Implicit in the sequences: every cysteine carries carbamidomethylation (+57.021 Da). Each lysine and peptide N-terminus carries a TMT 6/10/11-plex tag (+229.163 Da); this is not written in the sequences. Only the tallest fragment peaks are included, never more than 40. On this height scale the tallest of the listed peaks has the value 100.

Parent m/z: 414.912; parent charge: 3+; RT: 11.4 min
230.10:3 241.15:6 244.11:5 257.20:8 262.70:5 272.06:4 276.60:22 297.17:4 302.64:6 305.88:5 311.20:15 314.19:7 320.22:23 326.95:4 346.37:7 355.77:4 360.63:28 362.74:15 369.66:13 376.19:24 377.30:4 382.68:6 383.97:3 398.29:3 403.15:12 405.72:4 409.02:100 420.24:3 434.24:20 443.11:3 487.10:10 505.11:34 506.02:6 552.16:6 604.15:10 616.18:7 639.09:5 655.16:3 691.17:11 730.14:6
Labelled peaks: {"409.02": "p-H2O+++", "505.11": "y2", "360.63": "b5-H2O++", "376.19": "y1", "320.22": "b4++", "276.60": "b3++", "434.24": "b6++", "311.20": "b4-H2O++", "369.66": "b5++", "691.17": "y4", "487.10": "y2-H2O", "604.15": "y3", "552.16": "b3", "506.02": "y2 13C", "639.09": "b4", "377.30": "y1 13C"}
What it could be:
1. HNASVEK: 99%
Mods: only the fixed ones | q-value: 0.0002 | Protein match: 3',5'-cyclic-AMP phosphodiesterase 4D (Pde4d, Q01063) | Residues: 602-608 | Species: Mus musculus | Observed mass: 1241.714 Da | Order taken from the database: H1-A3

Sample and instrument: Taxon: Mus musculus. Enzyme used for proteolysis: trypsin. These are CID spectra. Fragment tolerance: 0.5 m/z.